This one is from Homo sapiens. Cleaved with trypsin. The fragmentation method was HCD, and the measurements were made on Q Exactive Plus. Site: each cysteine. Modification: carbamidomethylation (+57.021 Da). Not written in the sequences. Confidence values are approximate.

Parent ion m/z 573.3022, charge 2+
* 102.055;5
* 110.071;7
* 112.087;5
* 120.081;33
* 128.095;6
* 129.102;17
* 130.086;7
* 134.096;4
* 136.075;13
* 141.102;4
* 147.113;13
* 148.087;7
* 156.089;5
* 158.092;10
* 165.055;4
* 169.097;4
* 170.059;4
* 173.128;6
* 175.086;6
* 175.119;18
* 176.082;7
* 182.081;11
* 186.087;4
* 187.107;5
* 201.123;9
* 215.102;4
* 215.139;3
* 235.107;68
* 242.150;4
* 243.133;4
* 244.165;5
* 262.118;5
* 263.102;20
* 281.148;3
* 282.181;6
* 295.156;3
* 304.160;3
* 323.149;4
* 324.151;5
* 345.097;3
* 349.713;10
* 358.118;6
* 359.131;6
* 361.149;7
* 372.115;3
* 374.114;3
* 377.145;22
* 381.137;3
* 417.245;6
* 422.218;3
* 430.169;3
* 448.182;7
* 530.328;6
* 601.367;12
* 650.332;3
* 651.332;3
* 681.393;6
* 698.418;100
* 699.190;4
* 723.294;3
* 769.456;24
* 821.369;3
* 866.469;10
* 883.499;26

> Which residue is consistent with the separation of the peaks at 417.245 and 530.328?
Here the gap is 113.083, a match for leucine or isoleucine (L/I) with its residue mass of 113.084.

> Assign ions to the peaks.
102.06 = immonium E, 112.09 = immonium R-17, 120.08 = immonium F, 141.10 = int(AP-28), 158.09 = y1-17, 169.10 = int(AP), 175.12 = y1, 186.09 = int(NA), 215.14 = int(LE-28), 235.11 = a2, 243.13 = int(LE), 262.12 = int(FN), 263.10 = b2, 282.18 = int(PAL), 304.16 = y2, 349.71 = y6(2+), 359.13 = b3-18, 377.15 = b3, 417.25 = y3, 430.17 = b4-18, 448.18 = b4, 530.33 = y4, 601.37 = y5, 681.39 = y6-17, 698.42 = y6, 769.46 = y7, 866.47 = y8-17, 883.50 = y8

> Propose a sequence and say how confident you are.
DFNAPALLER, probability 99%

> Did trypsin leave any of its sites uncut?
Missed sites: 0.

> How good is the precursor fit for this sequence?
Against the calculated m/z of 573.3011, the error is +1.9 ppm.

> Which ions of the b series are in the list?
b2, b3 and b4.